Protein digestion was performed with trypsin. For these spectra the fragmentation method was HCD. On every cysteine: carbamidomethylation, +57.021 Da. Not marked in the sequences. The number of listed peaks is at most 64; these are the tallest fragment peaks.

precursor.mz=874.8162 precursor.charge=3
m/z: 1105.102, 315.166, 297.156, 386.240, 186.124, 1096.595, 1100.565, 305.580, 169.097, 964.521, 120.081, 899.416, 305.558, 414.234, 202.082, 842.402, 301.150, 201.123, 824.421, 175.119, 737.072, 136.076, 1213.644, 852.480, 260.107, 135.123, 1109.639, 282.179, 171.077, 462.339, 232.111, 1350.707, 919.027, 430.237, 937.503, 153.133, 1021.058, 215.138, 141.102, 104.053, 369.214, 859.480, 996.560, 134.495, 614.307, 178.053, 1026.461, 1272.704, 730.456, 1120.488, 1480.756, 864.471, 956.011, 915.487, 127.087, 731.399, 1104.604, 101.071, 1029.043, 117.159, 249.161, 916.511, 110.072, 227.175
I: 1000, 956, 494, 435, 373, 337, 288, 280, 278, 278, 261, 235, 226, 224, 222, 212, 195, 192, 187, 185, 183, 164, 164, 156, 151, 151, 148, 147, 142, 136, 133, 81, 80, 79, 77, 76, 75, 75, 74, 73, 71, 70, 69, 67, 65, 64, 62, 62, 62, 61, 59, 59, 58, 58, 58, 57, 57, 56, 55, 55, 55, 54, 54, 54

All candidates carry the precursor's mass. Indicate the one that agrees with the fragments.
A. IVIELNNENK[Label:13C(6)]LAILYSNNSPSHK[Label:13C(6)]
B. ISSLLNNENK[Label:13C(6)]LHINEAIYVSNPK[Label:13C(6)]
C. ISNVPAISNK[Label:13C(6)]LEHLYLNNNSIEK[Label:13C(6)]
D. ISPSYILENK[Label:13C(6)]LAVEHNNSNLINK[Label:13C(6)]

Answer C: ISNVPAISNK[Label:13C(6)]LEHLYLNNNSIEK[Label:13C(6)].

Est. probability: 99%
Peak annotations: immonium H (110.072), y1-H2O (135.123), immonium Y (136.076), internal PA-CO (141.102), y1 (153.133), internal PA (169.097), b2 (201.123), internal SN (202.082), internal NK[Label:13C(6)] (249.161), y2 (282.179), b3-H2O (297.156), internal SNV (301.150), b3 (315.166), internal PAIS (369.214), a4 (386.240), b4 (414.234), y7 (824.421), y8 (937.503), y16-NH3^2+ (956.011), y16^2+ (964.521), y17^2+ (1021.058), y19-NH3^2+ (1096.595), y9 (1100.565), y19^2+ (1105.102), y10 (1213.644), y11 (1350.707)